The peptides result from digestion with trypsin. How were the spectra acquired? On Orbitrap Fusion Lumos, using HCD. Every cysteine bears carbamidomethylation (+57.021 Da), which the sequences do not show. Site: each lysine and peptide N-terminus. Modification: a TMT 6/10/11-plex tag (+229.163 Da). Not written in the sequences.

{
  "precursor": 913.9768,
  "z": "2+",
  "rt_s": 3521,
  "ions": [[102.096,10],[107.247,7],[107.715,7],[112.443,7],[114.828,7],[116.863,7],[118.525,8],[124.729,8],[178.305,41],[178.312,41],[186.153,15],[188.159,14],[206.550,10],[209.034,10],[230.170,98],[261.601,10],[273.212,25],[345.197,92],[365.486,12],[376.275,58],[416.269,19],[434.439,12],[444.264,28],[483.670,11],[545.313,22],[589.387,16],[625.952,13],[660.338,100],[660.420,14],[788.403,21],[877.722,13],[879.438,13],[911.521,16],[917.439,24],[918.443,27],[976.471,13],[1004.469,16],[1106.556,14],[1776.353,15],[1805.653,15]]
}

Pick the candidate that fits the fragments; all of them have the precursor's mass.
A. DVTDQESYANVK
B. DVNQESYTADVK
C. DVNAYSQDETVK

A, i.e. DVTDQESYANVK.

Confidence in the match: 99%
Peak labels: 660.338 = b4, 230.170 = whole tag, 345.197 = b1, 376.275 = y1, 444.264 = b2, 918.443 = b6 M+1, 917.439 = b6, 545.313 = b3, 788.403 = b5, 416.269 = a2, 589.387 = y3, 1004.469 = b7, 660.420 = y4, 976.471 = a7